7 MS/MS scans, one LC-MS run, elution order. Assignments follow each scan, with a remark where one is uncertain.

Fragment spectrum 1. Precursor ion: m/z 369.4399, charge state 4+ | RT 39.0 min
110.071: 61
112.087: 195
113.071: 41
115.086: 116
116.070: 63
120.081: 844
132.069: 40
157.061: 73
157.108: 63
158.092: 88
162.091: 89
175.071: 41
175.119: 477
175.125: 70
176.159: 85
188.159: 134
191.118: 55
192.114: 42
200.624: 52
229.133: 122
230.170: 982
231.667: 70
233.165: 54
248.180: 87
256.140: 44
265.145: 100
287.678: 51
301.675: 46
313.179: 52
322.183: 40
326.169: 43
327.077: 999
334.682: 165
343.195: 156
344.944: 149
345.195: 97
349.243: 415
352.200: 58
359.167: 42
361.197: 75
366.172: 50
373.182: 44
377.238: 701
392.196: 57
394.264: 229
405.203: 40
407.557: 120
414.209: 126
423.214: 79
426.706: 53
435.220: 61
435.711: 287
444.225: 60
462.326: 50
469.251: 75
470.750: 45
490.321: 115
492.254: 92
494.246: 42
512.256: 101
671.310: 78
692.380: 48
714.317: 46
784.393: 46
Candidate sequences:
* [TMT6plex]-FISDRES[Phospho]RR [high, 98%]
Elemental formula: C56[13C]4H101N19[15N]O21P
Monoisotopic mass: 1473.7292 Da
Precursor mass error: +0.9 ppm
Interpreted peaks: y1 (175.119); b1 (377.238); b2 (490.321); b4 (692.380); y1-18 (157.108); y1-17 (158.092); y3-98^2 (200.624); y4-98^2 (265.145); y5-98^2 (343.195); y7-98^2 (444.225); a1 (349.243); a2 (462.326); precursor-98^4 (344.944); precursor^3 (492.254); int. SDR (359.167); immonium R-17 (112.087); immonium F (120.081); whole tag (230.170); precursor-98^4 isotope (345.195)

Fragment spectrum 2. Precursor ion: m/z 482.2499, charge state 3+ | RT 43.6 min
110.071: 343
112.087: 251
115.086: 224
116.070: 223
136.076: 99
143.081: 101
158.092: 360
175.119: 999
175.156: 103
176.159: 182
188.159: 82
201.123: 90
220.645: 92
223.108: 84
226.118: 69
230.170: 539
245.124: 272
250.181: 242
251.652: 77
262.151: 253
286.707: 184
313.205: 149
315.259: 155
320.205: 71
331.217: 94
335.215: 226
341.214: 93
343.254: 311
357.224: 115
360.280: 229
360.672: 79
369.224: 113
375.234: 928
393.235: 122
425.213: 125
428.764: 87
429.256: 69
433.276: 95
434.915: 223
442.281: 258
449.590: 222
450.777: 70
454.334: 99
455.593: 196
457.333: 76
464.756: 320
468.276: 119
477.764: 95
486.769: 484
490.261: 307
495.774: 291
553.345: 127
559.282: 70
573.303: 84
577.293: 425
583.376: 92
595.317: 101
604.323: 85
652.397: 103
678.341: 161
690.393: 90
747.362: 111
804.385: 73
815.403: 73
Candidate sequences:
* [TMT6plex]-LRTS[Phospho]TSDLSR [fairly high, 90%]
* [TMT6plex]-LRT[Phospho]STSDLSR [very low, 5%]
Elemental formula: C53[13C]4H103N17[15N]O23P
Monoisotopic mass: 1443.7286 Da
Precursor mass error: -0.5 ppm
Interpreted peaks, taking the likeliest candidate: y1 (175.119); y2 (262.151); y3 (375.234); y4 (490.261); y5 (577.293); y6 (678.341); b1 (343.254); b2^2 (250.181); y1-17 (158.092); y2-17 (245.124); y3-18 (357.224); y5-18 (559.282); y7-98 (747.362); b3-17 (583.376); b4-98^2 (335.215); b6-98^2 (429.256); b7-98^2 (486.769); a1 (315.259); precursor-98^3 (449.590); int. LS (201.123); immonium R-17 (112.087); whole tag (230.170)

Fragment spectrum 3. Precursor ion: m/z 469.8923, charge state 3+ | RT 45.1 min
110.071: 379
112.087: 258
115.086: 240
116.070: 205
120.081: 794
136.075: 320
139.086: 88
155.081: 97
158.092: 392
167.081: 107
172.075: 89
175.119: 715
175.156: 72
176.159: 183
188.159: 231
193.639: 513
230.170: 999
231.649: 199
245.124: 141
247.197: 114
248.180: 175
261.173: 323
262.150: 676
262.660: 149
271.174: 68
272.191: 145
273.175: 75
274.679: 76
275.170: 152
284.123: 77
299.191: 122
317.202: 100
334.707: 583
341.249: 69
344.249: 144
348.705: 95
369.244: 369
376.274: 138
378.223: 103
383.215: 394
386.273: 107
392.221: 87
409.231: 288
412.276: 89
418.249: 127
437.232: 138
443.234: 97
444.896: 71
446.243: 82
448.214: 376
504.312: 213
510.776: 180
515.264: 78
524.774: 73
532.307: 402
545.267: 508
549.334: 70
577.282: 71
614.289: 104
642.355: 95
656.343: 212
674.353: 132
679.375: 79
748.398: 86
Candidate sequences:
* [TMT6plex]-RYFS[Phospho]PGESR [high, 99%]
Elemental formula: C56[13C]4H92N16[15N]O20P
Monoisotopic mass: 1406.6547 Da
Precursor mass error: +0.3 ppm
Interpreted peaks: y1 (175.119); y2 (262.150); y4 (448.214); y5 (545.267); b1 (386.273); b1^2 (193.639); b2 (549.334); b2^2 (275.170); b3^2 (348.705); y1-17 (158.092); y2-17 (245.124); y6-98 (614.289); b2-17 (532.307); b3-17 (679.375); b4-98^2 (383.215); b7-98^2 (524.774); precursor-98^3 (437.232); int. PG (155.081); int. PGE (284.123); immonium R-17 (112.087); immonium F (120.081); immonium Y (136.075); whole tag (230.170)

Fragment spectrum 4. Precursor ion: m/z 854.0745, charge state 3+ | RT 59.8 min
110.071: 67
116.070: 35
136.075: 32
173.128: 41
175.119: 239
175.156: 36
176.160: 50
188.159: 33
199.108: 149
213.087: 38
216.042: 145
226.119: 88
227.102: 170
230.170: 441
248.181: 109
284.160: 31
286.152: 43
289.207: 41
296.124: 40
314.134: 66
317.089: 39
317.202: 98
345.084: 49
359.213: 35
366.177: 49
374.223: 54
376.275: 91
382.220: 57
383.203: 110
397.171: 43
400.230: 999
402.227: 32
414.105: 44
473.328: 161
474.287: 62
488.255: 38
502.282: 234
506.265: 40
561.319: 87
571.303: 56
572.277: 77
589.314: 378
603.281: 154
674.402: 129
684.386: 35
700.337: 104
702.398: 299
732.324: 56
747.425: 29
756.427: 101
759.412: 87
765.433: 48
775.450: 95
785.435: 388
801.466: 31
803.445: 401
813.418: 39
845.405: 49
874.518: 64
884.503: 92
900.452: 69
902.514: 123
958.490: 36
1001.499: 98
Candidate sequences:
* [TMT6plex]-SGQSLTVPES[Phospho]TYTSIQGDPQR [low, 40%]
* [TMT6plex]-SGQSLTVPESTY[Phospho]TSIQGDPQR [very low, 30%]
* [TMT6plex]-SGQSLTVPEST[Phospho]YTSIQGDPQR [very low, 25%]
Interpreted peaks, taking the likeliest candidate: y1 (175.119); y3 (400.230); y5 (572.277); y6 (700.337); y7 (813.418); y8 (900.452); y9 (1001.499); b1 (317.202); b2 (374.223); b3 (502.282); b4 (589.314); b5 (702.398); b6 (803.445); b7 (902.514); y2-17 (286.152); y3-18 (382.220); y3-17 (383.203); b4-18 (571.303); b5-18 (684.386); b6-18 (785.435); b7-18 (884.503); a1 (289.207); a3 (474.287); a4 (561.319); a5 (674.402); a6 (775.450); a7 (874.518); int. PE-28 (199.108); int. DP (213.087); int. PQ (226.119); int. PE (227.102); immonium Y (136.075); whole tag (230.170)

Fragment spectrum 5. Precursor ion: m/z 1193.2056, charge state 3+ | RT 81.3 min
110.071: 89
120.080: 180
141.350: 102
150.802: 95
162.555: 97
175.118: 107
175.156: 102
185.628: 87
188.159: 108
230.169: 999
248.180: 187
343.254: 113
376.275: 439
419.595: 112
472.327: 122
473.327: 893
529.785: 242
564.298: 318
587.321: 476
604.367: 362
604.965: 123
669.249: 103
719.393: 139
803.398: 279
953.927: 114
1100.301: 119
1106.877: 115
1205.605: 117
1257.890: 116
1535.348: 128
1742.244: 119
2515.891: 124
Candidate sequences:
* [TMT6plex]-LEDSEVRS[Phospho]VASNQSEM[Oxidation]EFSS[Phospho]LQDMPK[TMT6plex] [very low, 25%]
* [TMT6plex]-LEDSEVRS[Phospho]VASNQSEM[Oxidation]EFS[Phospho]SLQDMPK[TMT6plex] [very low, 20%]
* [TMT6plex]-LEDSEVRS[Phospho]VASNQS[Phospho]EM[Oxidation]EFSSLQDMPK[TMT6plex] [very low, 15%]
* [TMT6plex]-LEDSEVRS[Phospho]VAS[Phospho]NQSEM[Oxidation]EFSSLQDMPK[TMT6plex] [very low, 10%]
Interpreted peaks, taking the likeliest candidate: y1 (376.275); y2 (473.327); y3 (604.367); y4 (719.393); b1 (343.254); b3 (587.321); b5 (803.398); b7^2 (529.785); b8-98^2 (564.298); immonium F (120.080); whole tag (230.169)

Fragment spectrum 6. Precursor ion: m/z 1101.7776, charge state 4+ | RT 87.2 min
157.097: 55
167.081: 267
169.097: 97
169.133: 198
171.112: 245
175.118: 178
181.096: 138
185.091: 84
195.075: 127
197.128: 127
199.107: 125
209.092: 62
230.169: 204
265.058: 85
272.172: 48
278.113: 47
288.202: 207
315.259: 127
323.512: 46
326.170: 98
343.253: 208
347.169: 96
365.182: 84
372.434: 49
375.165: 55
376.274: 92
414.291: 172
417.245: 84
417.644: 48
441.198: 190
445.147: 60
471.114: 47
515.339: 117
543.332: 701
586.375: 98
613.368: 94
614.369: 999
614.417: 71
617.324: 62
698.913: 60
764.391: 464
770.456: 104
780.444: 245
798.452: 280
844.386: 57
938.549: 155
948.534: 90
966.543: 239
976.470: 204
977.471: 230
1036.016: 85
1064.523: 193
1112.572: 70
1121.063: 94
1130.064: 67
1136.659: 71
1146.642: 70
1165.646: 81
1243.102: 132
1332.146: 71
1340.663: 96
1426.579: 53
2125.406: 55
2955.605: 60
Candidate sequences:
* [TMT6plex]-LAEAPSPAPT[Phospho]PSPTPVEDLGPQTSTSPGRLS[Phospho]PDFAEELR [very low, 15%]
* [TMT6plex]-LAEAPSPAPTPS[Phospho]PTPVEDLGPQTSTSPGRLS[Phospho]PDFAEELR [very low, 10%]
* [TMT6plex]-LAEAPSPAPTPSPT[Phospho]PVEDLGPQTSTSPGRLS[Phospho]PDFAEELR [very low, 10%]
* [TMT6plex]-LAEAPSPAPT[Phospho]PSPTPVEDLGPQTSTS[Phospho]PGRLSPDFAEELR [very low, 5%]
Interpreted peaks, taking the likeliest candidate: y1 (175.118); y2 (288.202); y3 (417.245); y5 (617.324); y6 (764.391); y8 (976.470); b1 (343.253); b2 (414.291); b3 (543.332); b4 (614.369); b6 (798.452); b8 (966.543); y25-98^2 (1340.663); b6-18 (780.444); b8-18 (948.534); b10-98 (1146.642); a1 (315.259); a3 (515.339); a4 (586.375); a6 (770.456); a8 (938.549); int. PS-28 (157.097); int. PS-18 (167.081); int. AP (169.097); int. PV-28 (169.133); int. LG (171.112); int. PT-18 (181.096); int. PS (185.091); int. PV (197.128); int. PT (199.107); int. S[Phospho]P (265.058); int. PVE (326.170); int. PVED (441.198); whole tag (230.169); y8 isotope (977.471)

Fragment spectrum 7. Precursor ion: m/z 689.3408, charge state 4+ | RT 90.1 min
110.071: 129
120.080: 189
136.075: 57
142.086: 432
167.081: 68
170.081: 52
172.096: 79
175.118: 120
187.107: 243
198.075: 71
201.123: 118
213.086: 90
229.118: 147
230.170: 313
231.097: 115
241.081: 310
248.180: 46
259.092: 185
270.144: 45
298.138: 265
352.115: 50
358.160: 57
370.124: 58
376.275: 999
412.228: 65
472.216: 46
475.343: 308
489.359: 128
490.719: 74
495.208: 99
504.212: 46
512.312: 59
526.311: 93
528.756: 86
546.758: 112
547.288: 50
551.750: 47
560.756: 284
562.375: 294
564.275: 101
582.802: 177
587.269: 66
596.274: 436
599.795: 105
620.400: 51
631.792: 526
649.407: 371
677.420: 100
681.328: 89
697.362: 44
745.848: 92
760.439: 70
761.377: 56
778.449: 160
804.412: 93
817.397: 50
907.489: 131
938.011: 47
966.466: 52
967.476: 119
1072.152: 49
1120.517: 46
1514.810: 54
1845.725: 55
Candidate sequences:
* [TMT6plex]-RGSM[Oxidation]S[Phospho]YLAAVEEEVEESSVK[TMT6plex] [low, 55%]
* [TMT6plex]-RGS[Phospho]M[Oxidation]SYLAAVEEEVEESSVK[TMT6plex] [low, 40%]
Interpreted peaks, taking the likeliest candidate: y1 (376.275); y2 (475.343); y3 (562.375); y4 (649.407); y5 (778.449); y6 (907.489); b6^2 (504.212); b7^2 (560.756); b8^2 (596.274); b9^2 (631.792); b10^2 (681.328); b11^2 (745.848); y5-18 (760.439); b3-18 (512.312); b6-18^2 (495.208); b7-18^2 (551.750); b8-98^2 (547.288); b8-18^2 (587.269); b9-98^2 (582.802); b12-98^2 (761.377); int. SV (187.107); int. VE-28 (201.123); int. VE (229.118); int. EE-28 (231.097); int. EE-18 (241.081); int. EE (259.092); int. VEE (358.160); immonium Y (136.075); whole tag (230.170)

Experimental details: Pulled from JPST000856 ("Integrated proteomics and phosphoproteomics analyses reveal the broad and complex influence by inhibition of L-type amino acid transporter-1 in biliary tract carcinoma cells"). The sample was sourced from Homo sapiens. Experimental condition: strain: KKU-213; material: biliary tract cancer cells; extract: IMAC phosphopeptide enrichment. The digest was prepared with trypsin. MS instrument: Q Exactive.